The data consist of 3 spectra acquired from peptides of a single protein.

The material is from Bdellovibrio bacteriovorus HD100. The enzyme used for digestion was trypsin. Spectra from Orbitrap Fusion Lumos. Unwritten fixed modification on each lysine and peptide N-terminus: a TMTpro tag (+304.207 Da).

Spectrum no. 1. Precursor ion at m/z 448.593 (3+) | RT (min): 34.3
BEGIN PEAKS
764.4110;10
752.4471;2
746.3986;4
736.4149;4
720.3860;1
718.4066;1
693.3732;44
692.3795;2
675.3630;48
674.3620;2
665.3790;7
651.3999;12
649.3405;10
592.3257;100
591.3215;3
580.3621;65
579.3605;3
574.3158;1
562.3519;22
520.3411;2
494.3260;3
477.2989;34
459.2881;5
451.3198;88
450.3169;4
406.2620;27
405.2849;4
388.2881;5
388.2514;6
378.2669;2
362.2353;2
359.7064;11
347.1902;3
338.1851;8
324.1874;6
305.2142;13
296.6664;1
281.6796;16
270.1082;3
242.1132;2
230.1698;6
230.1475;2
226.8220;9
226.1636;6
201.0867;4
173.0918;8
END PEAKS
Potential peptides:
1. TADTAEK [near certain]
Identified fragments:
173.0918 → internal-TA
201.0867 → internal-AE
226.1636 → y1^2+
281.6796 → y2-H2O^2+
305.2142 → intact tag
378.2669 → a1
406.2620 → b1
451.3198 → y1
459.2881 → b2-H2O
477.2989 → b2
562.3519 → y2-H2O
574.3158 → b3-H2O
580.3621 → y2
592.3257 → b3
651.3999 → y3
665.3790 → a4
675.3630 → b4-H2O
693.3732 → b4
736.4149 → a5
746.3986 → b5-H2O
752.4471 → y4
764.4110 → b5

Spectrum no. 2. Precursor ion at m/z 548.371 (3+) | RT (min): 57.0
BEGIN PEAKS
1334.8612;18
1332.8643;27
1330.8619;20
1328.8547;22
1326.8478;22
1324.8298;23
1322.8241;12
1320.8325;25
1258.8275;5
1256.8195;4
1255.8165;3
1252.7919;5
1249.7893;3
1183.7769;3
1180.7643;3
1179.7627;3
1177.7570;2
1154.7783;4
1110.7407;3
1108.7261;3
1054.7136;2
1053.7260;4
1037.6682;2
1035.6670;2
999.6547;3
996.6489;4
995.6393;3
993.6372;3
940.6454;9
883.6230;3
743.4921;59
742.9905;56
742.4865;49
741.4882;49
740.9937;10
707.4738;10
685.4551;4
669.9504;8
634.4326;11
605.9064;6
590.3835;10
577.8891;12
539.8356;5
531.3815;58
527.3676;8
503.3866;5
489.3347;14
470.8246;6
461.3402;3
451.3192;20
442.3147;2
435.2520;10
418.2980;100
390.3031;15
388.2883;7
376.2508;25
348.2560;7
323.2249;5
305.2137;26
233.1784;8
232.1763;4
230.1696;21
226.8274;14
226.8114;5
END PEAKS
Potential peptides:
1. AITLGKK [near certain]
Identified fragments:
305.2137 → intact tag
348.2560 → a1
376.2508 → b1
442.3147 → y2^2+
451.3192 → y1
461.3402 → a2
470.8246 → y3^2+
489.3347 → b2
527.3676 → y4^2+
577.8891 → y5^2+
590.3835 → b3
634.4326 → y6^2+
685.4551 → b4-H2O
883.6230 → y2
940.6454 → y3
1053.7260 → y4
1154.7783 → y5

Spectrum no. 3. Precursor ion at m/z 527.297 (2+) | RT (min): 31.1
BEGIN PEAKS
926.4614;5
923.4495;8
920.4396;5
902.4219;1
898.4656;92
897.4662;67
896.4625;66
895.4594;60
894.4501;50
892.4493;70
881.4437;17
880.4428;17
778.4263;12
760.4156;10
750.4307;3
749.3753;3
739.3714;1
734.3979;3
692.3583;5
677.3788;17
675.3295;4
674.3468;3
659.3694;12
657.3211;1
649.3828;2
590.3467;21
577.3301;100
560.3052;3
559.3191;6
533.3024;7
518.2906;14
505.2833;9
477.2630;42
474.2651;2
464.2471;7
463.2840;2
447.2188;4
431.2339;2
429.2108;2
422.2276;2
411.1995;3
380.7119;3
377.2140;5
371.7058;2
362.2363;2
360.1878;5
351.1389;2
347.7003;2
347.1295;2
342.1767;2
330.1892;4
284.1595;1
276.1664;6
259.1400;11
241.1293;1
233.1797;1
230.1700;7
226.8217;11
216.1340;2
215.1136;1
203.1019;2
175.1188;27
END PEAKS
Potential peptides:
1. GDLSTTR [near certain]
Identified fragments:
175.1188 → y1
259.1400 → y2-NH3
276.1664 → y2
360.1878 → y3-NH3
362.2363 → b1
377.2140 → y3
447.2188 → y4-NH3
464.2471 → y4
477.2630 → b2
518.2906 → precursor-H2O^2+
559.3191 → y5-H2O
560.3052 → y5-NH3
577.3301 → y5
590.3467 → b3
649.3828 → a4
659.3694 → b4-H2O
674.3468 → y6-H2O
675.3295 → y6-NH3
677.3788 → b4
692.3583 → y6
750.4307 → a5
760.4156 → b5-H2O
778.4263 → b5

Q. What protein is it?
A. Large ribosomal subunit protein bL17 (rplQ, Q6MJ37).

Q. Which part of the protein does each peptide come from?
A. AITLGKK (52-58), GDLSTTR (59-65), TADTAEK (125-131).

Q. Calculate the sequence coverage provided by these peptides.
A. The protein has 181 residues and they cover 21 of them (12%).